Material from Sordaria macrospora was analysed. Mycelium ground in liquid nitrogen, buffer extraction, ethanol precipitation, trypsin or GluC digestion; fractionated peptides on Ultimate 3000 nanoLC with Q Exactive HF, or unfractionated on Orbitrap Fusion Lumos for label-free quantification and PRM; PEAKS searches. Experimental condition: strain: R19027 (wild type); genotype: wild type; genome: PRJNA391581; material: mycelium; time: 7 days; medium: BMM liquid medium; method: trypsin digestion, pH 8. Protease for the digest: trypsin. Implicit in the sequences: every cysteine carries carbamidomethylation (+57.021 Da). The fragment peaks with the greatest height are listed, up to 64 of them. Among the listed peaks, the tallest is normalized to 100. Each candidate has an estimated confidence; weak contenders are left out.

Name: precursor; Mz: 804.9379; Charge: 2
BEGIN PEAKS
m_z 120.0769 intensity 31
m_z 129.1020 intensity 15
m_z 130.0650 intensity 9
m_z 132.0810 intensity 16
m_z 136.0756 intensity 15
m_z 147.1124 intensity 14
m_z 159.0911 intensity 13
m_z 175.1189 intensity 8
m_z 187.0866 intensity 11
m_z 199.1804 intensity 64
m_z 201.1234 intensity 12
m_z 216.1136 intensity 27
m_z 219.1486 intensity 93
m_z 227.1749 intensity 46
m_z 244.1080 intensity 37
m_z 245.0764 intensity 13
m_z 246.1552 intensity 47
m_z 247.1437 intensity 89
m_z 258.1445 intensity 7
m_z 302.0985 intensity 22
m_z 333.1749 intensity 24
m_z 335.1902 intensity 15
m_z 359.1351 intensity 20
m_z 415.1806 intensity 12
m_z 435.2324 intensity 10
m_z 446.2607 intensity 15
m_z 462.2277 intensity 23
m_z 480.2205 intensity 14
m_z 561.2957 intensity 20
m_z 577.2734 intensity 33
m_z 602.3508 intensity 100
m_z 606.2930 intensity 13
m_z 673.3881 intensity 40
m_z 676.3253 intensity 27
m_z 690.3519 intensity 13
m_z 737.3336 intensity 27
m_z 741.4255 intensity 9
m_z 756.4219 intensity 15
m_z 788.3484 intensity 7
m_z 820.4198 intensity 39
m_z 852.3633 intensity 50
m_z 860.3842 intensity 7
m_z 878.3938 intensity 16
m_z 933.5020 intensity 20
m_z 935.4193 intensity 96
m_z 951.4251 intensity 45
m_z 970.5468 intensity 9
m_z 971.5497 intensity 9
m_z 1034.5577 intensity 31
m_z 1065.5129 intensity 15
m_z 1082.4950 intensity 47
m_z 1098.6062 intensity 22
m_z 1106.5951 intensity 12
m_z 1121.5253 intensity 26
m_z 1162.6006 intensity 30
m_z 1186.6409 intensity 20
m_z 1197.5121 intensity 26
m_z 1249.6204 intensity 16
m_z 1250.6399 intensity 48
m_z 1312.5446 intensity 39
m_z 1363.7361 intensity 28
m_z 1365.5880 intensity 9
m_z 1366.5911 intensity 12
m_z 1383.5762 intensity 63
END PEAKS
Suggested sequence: FVLSGATLM(ox)APGLTSK
How sure: very high, 99%
Explained intensity: 30%
Bond coverage: 9 of 15
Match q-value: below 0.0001
Species: Sordaria macrospora
Observed mass: 1607.861 Da
Annotated peaks:
BEGIN PEAKS
m_z 120.0769 intensity 31 id n/a
m_z 129.1020 intensity 15 id y1-H2O
m_z 130.0650 intensity 9 id n/a
m_z 132.0810 intensity 16 id n/a
m_z 136.0756 intensity 15 id n/a
m_z 147.1124 intensity 14 id y1
m_z 159.0911 intensity 13 id n/a
m_z 175.1189 intensity 8 id n/a
m_z 187.0866 intensity 11 id n/a
m_z 199.1804 intensity 64 id n/a
m_z 201.1234 intensity 12 id n/a
m_z 216.1136 intensity 27 id n/a
m_z 219.1486 intensity 93 id a2
m_z 227.1749 intensity 46 id n/a
m_z 244.1080 intensity 37 id n/a
m_z 245.0764 intensity 13 id n/a
m_z 246.1552 intensity 47 id n/a
m_z 247.1437 intensity 89 id b2
m_z 258.1445 intensity 7 id int LSG
m_z 302.0985 intensity 22 id n/a
m_z 333.1749 intensity 24 id n/a
m_z 335.1902 intensity 15 id y3
m_z 359.1351 intensity 20 id n/a
m_z 415.1806 intensity 12 id n/a
m_z 435.2324 intensity 10 id n/a
m_z 446.2607 intensity 15 id n/a
m_z 462.2277 intensity 23 id n/a
m_z 480.2205 intensity 14 id n/a
m_z 561.2957 intensity 20 id n/a
m_z 577.2734 intensity 33 id n/a
m_z 602.3508 intensity 100 id y6
m_z 606.2930 intensity 13 id n/a
m_z 673.3881 intensity 40 id y7
m_z 676.3253 intensity 27 id n/a
m_z 690.3519 intensity 13 id n/a
m_z 737.3336 intensity 27 id n/a
m_z 741.4255 intensity 9 id n/a
m_z 756.4219 intensity 15 id y8-CH4SO
m_z 788.3484 intensity 7 id n/a
m_z 820.4198 intensity 39 id y8
m_z 852.3633 intensity 50 id n/a
m_z 860.3842 intensity 7 id n/a
m_z 878.3938 intensity 16 id n/a
m_z 933.5020 intensity 20 id y9
m_z 935.4193 intensity 96 id n/a
m_z 951.4251 intensity 45 id n/a
m_z 970.5468 intensity 9 id n/a
m_z 971.5497 intensity 9 id n/a
m_z 1034.5577 intensity 31 id y10
m_z 1065.5129 intensity 15 id n/a
m_z 1082.4950 intensity 47 id n/a
m_z 1098.6062 intensity 22 id y12-CH4SO
m_z 1106.5951 intensity 12 id n/a
m_z 1121.5253 intensity 26 id n/a
m_z 1162.6006 intensity 30 id y12
m_z 1186.6409 intensity 20 id n/a
m_z 1197.5121 intensity 26 id n/a
m_z 1249.6204 intensity 16 id n/a
m_z 1250.6399 intensity 48 id n/a
m_z 1312.5446 intensity 39 id n/a
m_z 1363.7361 intensity 28 id n/a
m_z 1365.5880 intensity 9 id n/a
m_z 1366.5911 intensity 12 id n/a
m_z 1383.5762 intensity 63 id n/a
END PEAKS
Probably mixed in: GWDEGLVDMCIGEK (2+), giving b2 244.1080, y3 333.1749, b3 359.1351, y4 446.2607, y5 606.2930, y6 737.3336, y8 951.4251, y10 1121.5253